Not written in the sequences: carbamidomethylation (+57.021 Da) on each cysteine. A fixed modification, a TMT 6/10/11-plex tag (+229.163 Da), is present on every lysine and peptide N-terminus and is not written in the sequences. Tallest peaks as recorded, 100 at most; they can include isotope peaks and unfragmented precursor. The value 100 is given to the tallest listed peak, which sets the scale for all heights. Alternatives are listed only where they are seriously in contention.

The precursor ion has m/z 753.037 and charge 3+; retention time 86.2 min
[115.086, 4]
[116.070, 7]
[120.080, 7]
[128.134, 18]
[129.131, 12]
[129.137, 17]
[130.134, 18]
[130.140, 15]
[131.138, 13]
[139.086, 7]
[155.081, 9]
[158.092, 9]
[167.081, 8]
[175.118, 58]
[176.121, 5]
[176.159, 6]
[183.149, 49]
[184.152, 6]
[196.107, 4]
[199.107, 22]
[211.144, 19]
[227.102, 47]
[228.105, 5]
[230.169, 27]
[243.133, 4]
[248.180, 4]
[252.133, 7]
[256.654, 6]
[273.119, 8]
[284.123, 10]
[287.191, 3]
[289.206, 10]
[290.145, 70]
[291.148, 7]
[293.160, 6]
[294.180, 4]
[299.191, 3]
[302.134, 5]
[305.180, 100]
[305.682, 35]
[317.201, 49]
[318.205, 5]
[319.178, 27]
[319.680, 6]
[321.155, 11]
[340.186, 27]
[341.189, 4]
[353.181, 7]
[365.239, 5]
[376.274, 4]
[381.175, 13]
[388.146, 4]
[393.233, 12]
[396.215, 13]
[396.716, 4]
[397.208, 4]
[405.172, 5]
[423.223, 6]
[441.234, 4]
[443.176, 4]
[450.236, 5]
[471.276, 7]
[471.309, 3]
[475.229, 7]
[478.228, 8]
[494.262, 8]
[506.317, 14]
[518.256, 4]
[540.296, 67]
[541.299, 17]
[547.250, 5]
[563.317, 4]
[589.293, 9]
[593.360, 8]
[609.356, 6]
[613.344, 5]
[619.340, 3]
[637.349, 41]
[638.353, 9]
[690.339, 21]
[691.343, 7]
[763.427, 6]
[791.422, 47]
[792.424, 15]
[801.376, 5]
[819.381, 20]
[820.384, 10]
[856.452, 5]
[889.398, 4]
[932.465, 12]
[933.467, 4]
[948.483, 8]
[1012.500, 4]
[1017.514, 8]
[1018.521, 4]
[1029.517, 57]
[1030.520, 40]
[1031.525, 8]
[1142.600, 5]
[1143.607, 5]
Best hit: SPGS(+79.97)PPGPELPIETALDDR - 99%
Chemical formula: C92[13C]4H155N23[15N]O36P
Calculated mass: 2256.0878 Da
Share of listed intensity explained: 73%
Backbone bonds with an ion: 13 of 18
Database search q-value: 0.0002
Protein match: Partitioning defective 3 homolog (PARD3, Q8TEW0)
Location: 692-710
Taxon: Homo sapiens
Annotation: reporter (128.13), reporter (129.13), reporter (129.14), reporter (130.13), reporter (130.14), reporter (131.14), int(PG) (155.08), y1-NH3 (158.09), y1 (175.12), y1 iso1 (176.12), int(LP-CO) (183.15), int(LP-CO) iso1 (184.15), int(PE-CO) (199.11), int(LP) (211.14), int(PE) (227.10), int(PE) iso1 (228.11), tag ion (230.17), int(EL) (243.13), int(PPG) (252.13), y2-NH3 (273.12), int(GPE) (284.12), a1 (289.21), y2 (290.15), y2 iso1 (291.15), int(ETA) (302.13), b1 (317.20), b1 iso1 (318.21), int(PEL) (340.19), int(PEL) iso1 (341.19), int(PGPE) (381.18), y3-NH3 (388.15), int(GPEL) (397.21), y3 (405.17), int(PIET) (441.23), b3 (471.28), int(PPGPE) (478.23), int(PGPEL) (494.26), y4 (518.26), b4-H3PO4 (540.30), b4-H3PO4 iso1 (541.30), y5 (589.29), b5-H3PO4 (637.35), b5-H3PO4 iso1 (638.35), y6 (690.34), y6 iso1 (691.34), b7-H3PO4 (791.42), b7-H3PO4 iso1 (792.42), y7-H2O (801.38), y7 (819.38), y7 iso1 (820.38), b7 (889.40), y8 (932.47), y8 iso1 (933.47), y9-NH3 (1012.50), b9-H3PO4 (1017.51), b9-H3PO4 iso1 (1018.52), y9 (1029.52), y9 iso1 (1030.52), y9 iso2 (1031.53), y10 (1142.60), y10 iso1 (1143.61)

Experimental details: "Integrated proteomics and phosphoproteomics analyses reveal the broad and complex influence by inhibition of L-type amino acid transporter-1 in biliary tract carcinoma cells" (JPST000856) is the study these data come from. The sample comes from Homo sapiens. Sample details: strain: KKU-100; material: biliary tract cancer cells; extract: IMAC phosphopeptide enrichment. Proteolytic enzyme: trypsin. Acquisition instrument: Q Exactive.